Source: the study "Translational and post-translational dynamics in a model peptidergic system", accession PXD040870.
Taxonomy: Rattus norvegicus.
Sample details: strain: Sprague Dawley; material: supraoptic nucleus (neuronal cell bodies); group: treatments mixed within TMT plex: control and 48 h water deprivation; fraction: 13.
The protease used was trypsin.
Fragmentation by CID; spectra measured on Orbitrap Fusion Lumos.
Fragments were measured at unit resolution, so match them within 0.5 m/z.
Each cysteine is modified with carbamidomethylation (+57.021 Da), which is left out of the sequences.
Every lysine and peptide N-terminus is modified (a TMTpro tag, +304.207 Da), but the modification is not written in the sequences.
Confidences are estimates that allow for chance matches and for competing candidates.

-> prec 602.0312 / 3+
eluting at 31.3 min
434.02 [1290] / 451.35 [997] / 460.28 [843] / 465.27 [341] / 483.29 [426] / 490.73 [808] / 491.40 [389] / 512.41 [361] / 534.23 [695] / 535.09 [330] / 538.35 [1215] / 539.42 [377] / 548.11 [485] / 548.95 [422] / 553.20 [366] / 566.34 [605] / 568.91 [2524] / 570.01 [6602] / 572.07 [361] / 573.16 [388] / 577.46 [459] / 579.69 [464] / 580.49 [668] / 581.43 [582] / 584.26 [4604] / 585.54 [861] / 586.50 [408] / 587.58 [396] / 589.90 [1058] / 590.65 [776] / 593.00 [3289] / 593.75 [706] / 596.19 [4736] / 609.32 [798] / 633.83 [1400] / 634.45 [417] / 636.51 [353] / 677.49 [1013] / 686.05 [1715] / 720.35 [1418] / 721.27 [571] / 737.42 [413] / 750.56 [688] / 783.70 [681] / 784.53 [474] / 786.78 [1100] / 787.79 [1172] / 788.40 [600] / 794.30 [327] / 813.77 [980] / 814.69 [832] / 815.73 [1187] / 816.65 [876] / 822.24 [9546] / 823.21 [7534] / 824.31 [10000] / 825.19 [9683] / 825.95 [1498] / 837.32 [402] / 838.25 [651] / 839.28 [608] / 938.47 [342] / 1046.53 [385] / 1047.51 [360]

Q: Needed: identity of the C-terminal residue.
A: K, that is, lysine.

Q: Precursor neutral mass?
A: Taking the proton mass 1.00728 off the m/z and then multiplying by 3 gives 1803.072 Da.

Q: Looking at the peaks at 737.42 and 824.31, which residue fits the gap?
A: Between the peaks lies a gap of 86.89, matching serine (S), for which the residue mass is 87.03.

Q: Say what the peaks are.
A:
- 451.35: y1
- 538.35: y2
- 609.32: y3
- 737.42: y4
- 824.31: y5
- 938.47: y6
- 686.05: y7(2+)
- 490.73: b3(2+)
- 534.23: b4(2+)
- 633.83: b6(2+)
- 677.49: b7(2+)
- 720.35: y4-17
- 434.02: b1 or b2(2+)
- 596.19: prec-18(3+)
- 539.42: y2 iso1
- 721.27: y4-17 iso1

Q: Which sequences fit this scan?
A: EKNSQASK (secure)